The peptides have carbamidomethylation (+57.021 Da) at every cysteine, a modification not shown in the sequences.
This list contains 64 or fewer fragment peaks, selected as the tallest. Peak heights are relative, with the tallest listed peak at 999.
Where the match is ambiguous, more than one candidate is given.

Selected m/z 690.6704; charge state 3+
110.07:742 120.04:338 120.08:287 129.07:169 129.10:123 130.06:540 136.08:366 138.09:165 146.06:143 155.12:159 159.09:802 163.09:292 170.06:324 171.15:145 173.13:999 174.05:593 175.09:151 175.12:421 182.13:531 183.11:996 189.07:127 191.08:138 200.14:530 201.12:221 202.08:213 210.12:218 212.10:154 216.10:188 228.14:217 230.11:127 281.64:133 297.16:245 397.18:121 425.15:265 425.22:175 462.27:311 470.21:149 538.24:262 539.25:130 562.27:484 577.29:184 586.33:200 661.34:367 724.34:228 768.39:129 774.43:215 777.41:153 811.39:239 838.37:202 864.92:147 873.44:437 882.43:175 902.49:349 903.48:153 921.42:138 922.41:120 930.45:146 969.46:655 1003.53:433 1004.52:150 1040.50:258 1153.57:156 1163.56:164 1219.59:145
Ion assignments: 175.12 is y(1) +R; 425.22 is y(3) +SY; 562.27 is y(4) +H; 281.64 is y(4)^2; 661.34 is y(5) +V; 774.43 is y(6) +L; 902.49 is y(8) +GA; 1003.53 is y(9) +T; 425.15 is b(3) +[Formyl]-CVH; 538.24 is b(4) +I; 838.37 is b(6) +WN; 470.21 is b(7)^2 +T; 921.42 is b(7)-H2O; 212.10 is internal-TGA-H2O; 230.11 is internal-TGA; 110.07 is Imm-H; 136.08 is Imm-Y; 159.09 is Imm-W
Candidate peptides:
  [Formyl]-CVHIWNTQTGALVHSYR | leaning, 80%

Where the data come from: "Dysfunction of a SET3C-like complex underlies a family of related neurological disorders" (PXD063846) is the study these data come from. Sample: Mus musculus. Sample conditions: strain: Flp-In T-REx 293; material: cells; genotype: TBLR1 knockout; treatment: bait: wild-type TBLR1-mCherry. The protein sample was treated with trypsin for digestion. How were the ions fragmented? By HCD.